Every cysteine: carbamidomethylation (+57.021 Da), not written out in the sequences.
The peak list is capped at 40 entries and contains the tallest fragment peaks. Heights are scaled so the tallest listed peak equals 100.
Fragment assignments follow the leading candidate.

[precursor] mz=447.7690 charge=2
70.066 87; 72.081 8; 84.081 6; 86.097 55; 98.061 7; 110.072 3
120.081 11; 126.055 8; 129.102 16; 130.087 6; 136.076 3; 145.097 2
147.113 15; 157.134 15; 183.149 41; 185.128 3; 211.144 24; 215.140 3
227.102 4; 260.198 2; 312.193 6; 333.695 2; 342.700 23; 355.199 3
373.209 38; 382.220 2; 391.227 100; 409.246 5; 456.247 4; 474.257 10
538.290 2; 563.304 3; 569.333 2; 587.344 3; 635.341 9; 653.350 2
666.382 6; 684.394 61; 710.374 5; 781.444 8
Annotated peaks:
  147.113 y1+ +K
  373.209 y3+ +PE
  474.257 y4+ +T
  587.344 y5+ +L
  684.394 y6+ +P
  342.700 y6++
  781.444 y7+ +P
  391.227 y7++
  211.144 b2+ +IP
  129.102 y1-H2O+
  130.087 y1-NH3+
  355.199 y3-H2O+
  456.247 y4-H2O+
  569.333 y5-H2O+
  666.382 y6-H2O+
  333.695 y6-H2O++
  382.220 y7-H2O++
  183.149 a2+
  215.140 internal-LT
  227.102 internal-PE
  312.193 internal-PLT
  409.246 internal-PPLT
  538.290 internal-PLTPE
  635.341 internal-PPLTPE
  70.066 Imm-P
  84.081 Imm-K-NH3
  86.097 Imm-L/I
Peptide: IPPLTPEK, probability 99%
Elemental formula: C42H71N9O12 | Calculated mass: 893.5222 Da | Cleavages seen: 6 of 7 | From protein: EDE1 protein (SMACR_08160, A0A8S8ZCT8) | Protein positions: 146-153 | Neutral mass: 893.523 Da | Order not shown by the fragments: P6-E7

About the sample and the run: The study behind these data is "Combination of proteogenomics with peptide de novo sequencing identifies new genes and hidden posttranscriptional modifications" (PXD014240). Taxon: Sordaria macrospora. Experimental condition: strain: R19027 (wild type); genotype: wild type; genome: PRJNA391581; material: mycelium; time: 7 days; medium: BMM liquid medium; method: trypsin digestion, pH 8. Cleavage enzyme: trypsin.